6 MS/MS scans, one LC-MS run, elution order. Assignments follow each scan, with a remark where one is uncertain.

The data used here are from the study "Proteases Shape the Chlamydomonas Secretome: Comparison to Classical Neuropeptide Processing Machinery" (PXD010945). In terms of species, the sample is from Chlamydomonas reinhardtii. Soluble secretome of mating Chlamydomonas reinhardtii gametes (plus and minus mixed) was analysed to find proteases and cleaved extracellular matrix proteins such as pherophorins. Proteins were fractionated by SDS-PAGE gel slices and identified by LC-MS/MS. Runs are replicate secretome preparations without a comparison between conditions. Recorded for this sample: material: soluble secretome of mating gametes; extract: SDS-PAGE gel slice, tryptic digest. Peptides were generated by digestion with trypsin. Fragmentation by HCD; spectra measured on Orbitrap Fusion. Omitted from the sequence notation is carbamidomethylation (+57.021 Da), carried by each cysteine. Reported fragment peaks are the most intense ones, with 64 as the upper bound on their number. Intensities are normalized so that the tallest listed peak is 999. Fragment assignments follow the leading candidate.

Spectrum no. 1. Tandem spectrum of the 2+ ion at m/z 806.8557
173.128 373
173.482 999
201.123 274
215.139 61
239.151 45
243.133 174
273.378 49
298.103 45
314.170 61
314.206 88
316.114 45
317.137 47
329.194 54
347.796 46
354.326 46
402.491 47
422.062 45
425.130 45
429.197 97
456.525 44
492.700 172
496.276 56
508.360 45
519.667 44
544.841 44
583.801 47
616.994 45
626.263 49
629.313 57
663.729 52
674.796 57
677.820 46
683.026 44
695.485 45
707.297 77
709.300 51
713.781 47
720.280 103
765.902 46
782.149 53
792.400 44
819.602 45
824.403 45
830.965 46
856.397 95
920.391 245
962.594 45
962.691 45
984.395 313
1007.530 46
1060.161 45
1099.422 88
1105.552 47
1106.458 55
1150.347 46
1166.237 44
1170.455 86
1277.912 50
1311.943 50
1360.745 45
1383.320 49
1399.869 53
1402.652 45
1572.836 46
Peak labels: 626.26: y(5), 984.40: y(8), 492.70: y(8) 2+, 1099.42: y(9), 1170.46: y(10), 201.12: b(2), 314.21: b(3), 629.31: b(6), 709.30: y(6)-CH4SO, 920.39: y(8)-CH4SO, 1106.46: y(10)-CH4SO, 496.28: b(5)-H2O, 173.13: a(2), 298.10: internal EAD-H2O, 314.17: internal IEA, 316.11: internal EAD, 429.20: internal IEAD
Top hit: SIIEADPNM[+15.9949]ANMM[+31.9898]K [less likely, 20%]; SIIEADPNM[+15.9949]ANM[+31.9898]MK [less likely, 20%]
Measured neutral mass: 1611.697 Da

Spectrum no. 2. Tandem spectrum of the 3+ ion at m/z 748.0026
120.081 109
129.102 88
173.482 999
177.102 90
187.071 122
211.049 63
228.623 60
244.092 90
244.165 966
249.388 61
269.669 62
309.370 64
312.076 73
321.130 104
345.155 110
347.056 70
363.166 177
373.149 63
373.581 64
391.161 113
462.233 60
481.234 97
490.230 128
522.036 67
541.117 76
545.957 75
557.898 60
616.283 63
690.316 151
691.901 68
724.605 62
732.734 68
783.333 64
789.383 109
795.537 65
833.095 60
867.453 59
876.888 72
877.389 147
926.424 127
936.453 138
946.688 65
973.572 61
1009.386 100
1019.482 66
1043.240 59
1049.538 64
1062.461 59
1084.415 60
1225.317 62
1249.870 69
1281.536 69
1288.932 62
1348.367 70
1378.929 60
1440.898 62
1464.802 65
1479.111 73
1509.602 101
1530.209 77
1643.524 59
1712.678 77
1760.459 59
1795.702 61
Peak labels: 244.17: y(2), 481.23: y(9) 2+, 876.89: y(17) 2+, 926.42: y(18) 2+, 187.07: b(2), 244.09: b(3), 391.16: b(4), 490.23: b(5), 1281.54: b(13), 129.10: y(1)-H2O, 373.15: b(4)-H2O, 363.17: a(4), 462.23: a(5), 120.08: F immonium, 877.39: y(17) 2+ iso1
Top hit: ADGFVVQTGDPDGPADGYVDPK, carrying a sodium ion in place of a proton (+21.982 Da) at an undetermined site [about even, 40%]
Measured neutral mass: 2240.986 Da

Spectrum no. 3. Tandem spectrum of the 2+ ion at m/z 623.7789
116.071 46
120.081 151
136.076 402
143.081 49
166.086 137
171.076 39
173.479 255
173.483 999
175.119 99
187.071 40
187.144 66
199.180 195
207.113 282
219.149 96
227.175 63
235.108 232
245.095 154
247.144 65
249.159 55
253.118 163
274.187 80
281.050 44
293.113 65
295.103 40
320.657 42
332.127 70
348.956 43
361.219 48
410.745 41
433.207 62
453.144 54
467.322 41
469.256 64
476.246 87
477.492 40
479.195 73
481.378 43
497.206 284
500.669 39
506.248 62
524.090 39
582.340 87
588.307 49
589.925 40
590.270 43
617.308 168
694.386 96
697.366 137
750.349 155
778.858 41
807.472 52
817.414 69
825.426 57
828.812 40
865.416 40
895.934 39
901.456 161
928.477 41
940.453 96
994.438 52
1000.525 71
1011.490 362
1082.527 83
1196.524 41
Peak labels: 166.09: y(1), 253.12: y(2), 497.21: y(4), 227.18: b(2), 750.35: b(6), 994.44: b(8), 235.11: y(2)-H2O, 433.21: y(4)-CH4SO, 479.20: y(4)-H2O, 199.18: a(2), 332.13: internal PM[+15.9949]S, 453.14: internal YEC, 120.08: F immonium, 136.08: Y immonium
Top hit: LLYECAPM[+15.9949]SF [about even, 55%]
Measured neutral mass: 1245.543 Da

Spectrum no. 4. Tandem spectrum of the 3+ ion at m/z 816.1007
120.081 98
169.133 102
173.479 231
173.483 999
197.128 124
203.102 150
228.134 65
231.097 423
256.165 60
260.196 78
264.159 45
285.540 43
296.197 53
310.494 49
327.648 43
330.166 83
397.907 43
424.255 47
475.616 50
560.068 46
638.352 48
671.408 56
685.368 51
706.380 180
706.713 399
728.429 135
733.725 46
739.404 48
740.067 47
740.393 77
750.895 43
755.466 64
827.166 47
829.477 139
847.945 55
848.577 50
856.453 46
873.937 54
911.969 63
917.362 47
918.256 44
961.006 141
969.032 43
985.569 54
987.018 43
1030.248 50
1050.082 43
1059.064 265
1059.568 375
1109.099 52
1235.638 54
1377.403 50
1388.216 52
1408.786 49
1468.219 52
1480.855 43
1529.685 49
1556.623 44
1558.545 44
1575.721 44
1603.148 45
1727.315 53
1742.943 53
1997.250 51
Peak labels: 260.20: y(2), 671.41: y(7), 728.43: y(8), 829.48: y(9), 985.57: y(11), 740.39: y(15) 2+, 961.01: y(19) 2+, 1059.06: y(21) 2+, 706.38: y(21) 3+, 739.40: y(22) 3+, 231.10: b(2), 330.17: b(3), 203.10: a(2), 296.20: internal VPV, 424.26: internal PVVQ, 638.35: internal PVVQVD, 120.08: F immonium, 706.71: y(21) 3+ iso1, 1059.57: y(21) 2+ iso1
Top hit: TEVPVVQVDPVFEGVTGGPGSLIK with a sodium ion in place of a proton (+21.982 Da) (unlocalised) [about even, 40%]
Measured neutral mass: 2445.280 Da

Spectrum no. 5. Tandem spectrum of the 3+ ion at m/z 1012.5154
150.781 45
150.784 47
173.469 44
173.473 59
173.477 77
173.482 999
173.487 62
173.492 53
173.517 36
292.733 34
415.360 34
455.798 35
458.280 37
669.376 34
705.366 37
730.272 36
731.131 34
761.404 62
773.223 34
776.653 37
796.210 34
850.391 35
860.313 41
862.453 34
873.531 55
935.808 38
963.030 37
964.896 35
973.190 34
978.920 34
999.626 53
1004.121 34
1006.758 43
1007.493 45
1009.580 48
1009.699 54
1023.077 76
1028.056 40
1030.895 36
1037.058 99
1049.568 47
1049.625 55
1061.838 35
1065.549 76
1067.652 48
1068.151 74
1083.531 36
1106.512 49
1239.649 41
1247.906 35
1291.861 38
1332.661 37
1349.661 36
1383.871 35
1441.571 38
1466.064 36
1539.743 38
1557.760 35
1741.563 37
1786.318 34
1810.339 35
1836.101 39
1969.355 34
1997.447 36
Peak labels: 761.40: y(7), 862.45: y(8), 1239.65: y(11), 1037.06: y(19) 2+, 1028.06: y(19)-H2O 2+
Top hit: TWSGDVSTQPPTNPTLLYTLTGLEDSLK as its M+1 isotope [about even, 60%]
Measured neutral mass: 3034.524 Da (M+1 peak)

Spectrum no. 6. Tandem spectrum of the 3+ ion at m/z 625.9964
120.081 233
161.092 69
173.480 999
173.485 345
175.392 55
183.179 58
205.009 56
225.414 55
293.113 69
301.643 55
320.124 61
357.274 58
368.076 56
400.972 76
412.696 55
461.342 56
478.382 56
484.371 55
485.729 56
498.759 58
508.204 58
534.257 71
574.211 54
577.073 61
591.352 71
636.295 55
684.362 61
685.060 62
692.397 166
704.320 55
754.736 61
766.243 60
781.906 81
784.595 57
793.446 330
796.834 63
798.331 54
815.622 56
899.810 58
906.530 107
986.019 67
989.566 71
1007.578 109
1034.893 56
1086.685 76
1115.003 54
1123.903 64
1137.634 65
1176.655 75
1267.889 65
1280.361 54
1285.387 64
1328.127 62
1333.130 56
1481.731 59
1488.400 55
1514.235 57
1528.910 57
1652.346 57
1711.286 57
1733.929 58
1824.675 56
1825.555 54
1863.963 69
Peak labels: 591.35: y(4), 692.40: y(5), 793.45: y(6), 906.53: y(7), 1007.58: y(8), 989.57: y(8)-H2O, 704.32: b(6)-H2O, 161.09: a(2), 508.20: internal SQYE, 534.26: internal QYEL, 120.08: F immonium
Top hit: TSQYELFTLTTW[+31.9898]LLK [less likely, 35%]
Measured neutral mass: 1874.967 Da